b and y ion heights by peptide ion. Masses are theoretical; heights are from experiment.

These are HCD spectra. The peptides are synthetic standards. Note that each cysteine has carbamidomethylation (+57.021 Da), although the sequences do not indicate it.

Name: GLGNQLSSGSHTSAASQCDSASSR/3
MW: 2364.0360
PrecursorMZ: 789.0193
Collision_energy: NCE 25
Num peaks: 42
171.1128 13 b2
175.1190 2 y1
228.1343 5 b3
262.1510 2 y2
342.1772 9 b4
349.1830 5 y3
391.6585 4 y7(2+)
420.2201 4 y4
455.6878 3 y8(2+)
470.2358 9 b5
499.2038 9 y9(2+)
507.2521 12 y5
534.7224 3 y10(2+)
583.3198 10 b6
613.7916 2 b13(2+)
622.2791 13 y6
649.3102 4 b14(2+)
670.3519 3 b7
684.8287 8 b15(2+)
728.3448 3 b16(2+)
732.8102 5 y14(2+)
776.3262 4 y15(2+)
782.3098 26 y7
792.3741 5 b17(2+)
804.8370 14 y16(2+)
848.3530 23 y17(2+)
872.3894 3 b18(2+)
891.8690 100 y18(2+)
910.3683 11 y8
929.9028 2 b19(2+)
948.4111 68 y19(2+)
997.4003 20 y9
1012.4403 16 y20(2+)
1038.4963 2 b11
1068.4375 11 y10
1069.4618 10 y21(2+)
1097.9725 34 y22(2+)
1139.4746 5 y11
1226.5066 7 y12
1297.6132 2 b14
1327.5543 4 y13
1368.6503 2 b15

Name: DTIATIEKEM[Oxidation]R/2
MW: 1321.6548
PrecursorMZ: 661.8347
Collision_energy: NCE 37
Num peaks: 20
175.1190 32 y1
217.0819 100 b2
322.1544 28 y2
330.1660 48 b3
354.6709 2 y5(2+)
401.2031 20 b4
411.2129 9 y6(2+)
451.1969 14 y3
461.7368 15 y7(2+)
497.2553 18 y8(2+)
502.2508 9 b5
553.7974 4 y9(2+)
579.2919 35 y4
604.3212 2 y10(2+)
708.3345 56 y5
821.4186 36 y6
922.4662 46 y7
993.5034 53 y8
1001.5150 2 b9
1106.5874 4 y9

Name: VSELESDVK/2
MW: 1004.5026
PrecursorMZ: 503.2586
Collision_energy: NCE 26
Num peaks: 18
147.1128 6 y1
187.1077 39 b2
246.1812 20 y2
316.1503 11 b3
345.6871 1 y6(2+)
361.2082 4 y3
410.2083 2 y7(2+)
429.2344 4 b4
448.2402 19 y4
453.7244 7 y8(2+)
558.2770 2 b5
577.2828 33 y5
645.3090 1 b6
690.3668 49 y6
760.3359 4 b7
819.4094 79 y7
859.4044 1 b8
906.4415 100 y8

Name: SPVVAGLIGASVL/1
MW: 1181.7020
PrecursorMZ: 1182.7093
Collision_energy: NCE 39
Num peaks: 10
132.1019 2 y1
185.0921 30 b2
231.1703 2 y2
284.1605 100 b3
383.2289 44 b4
454.2660 19 b5
511.2875 38 b6
624.3715 14 b7
737.4556 1 b8
794.4771 1 b9

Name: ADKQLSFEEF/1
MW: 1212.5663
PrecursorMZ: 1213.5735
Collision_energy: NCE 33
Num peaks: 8
166.0863 8 y1
315.1663 31 b3
443.2249 100 b4
556.3090 35 b5
643.3409 16 b6
790.4094 7 b7
919.4520 8 b8
1048.4945 8 b9

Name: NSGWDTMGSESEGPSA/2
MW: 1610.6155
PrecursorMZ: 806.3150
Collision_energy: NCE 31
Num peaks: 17
177.0870 14 y2
202.0822 43 b2
259.1037 25 b3
274.1397 100 y3
331.1612 62 y4
445.1830 11 b4
460.2038 11 y5
547.2358 21 y6
560.2100 13 b5
661.2576 13 b6
792.2981 8 b7
820.3319 10 y9
936.3516 3 b9
951.3724 5 y10
1065.3942 4 b10
1152.4263 4 b11
1338.4902 4 b13